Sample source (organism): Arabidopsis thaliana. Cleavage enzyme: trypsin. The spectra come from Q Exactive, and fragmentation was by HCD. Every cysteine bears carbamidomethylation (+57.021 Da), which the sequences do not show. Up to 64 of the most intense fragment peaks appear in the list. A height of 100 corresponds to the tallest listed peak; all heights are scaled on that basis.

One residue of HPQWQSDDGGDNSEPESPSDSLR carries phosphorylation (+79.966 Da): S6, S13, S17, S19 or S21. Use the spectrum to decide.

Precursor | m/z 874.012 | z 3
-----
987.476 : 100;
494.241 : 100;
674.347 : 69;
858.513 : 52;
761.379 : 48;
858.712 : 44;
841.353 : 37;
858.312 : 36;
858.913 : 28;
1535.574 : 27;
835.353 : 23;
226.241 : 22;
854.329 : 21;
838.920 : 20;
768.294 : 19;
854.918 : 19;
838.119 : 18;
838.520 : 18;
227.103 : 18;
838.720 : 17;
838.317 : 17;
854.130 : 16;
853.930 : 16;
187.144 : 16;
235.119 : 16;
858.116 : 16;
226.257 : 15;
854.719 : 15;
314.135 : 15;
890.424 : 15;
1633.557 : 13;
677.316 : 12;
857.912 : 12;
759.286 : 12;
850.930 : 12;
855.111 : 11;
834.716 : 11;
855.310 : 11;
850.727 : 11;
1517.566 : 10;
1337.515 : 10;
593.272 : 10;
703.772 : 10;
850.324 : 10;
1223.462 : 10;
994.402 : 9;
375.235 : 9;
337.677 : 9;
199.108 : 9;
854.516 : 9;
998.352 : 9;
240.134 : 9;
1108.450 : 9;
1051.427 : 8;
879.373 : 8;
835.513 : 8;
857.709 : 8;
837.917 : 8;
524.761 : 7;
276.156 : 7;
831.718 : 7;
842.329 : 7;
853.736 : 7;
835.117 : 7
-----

With the modification at S13, the peptide reads HPQWQSDDGGDNS(ph)EPESPSDSLR. A fit to y9^2 at 494.241, y7 at 761.379 and y9 at 987.476 is obtained with S13 and not with S17. When tested against y9^2 at 494.241, y6 at 674.347 and y9 at 987.476, the placement at S13 holds and the placement at S19 does not. The evidence from b8 at 994.402, b10 at 1108.450 and b12 at 1337.515 fits S13 and not S6.

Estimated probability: 0.99
Peak assignments: 199.108 = internal-EP-CO, 227.103 = internal-EP, 235.119 = b2, 314.135 = internal-PES, 337.677 = y6^2, 375.235 = y3, 494.241 = y9^2, 593.272 = y11-H3PO4^2, 674.347 = y6, 677.316 = b5, 703.772 = b13-H3PO4^2, 761.379 = y7, 768.294 = b14-H3PO4^2, 841.353 = prec-H3PO4^3, 879.373 = b7, 890.424 = y8, 987.476 = y9, 994.402 = b8, 1051.427 = b9, 1108.450 = b10, 1223.462 = b11, 1337.515 = b12, 1535.574 = b14-H3PO4, 1633.557 = b14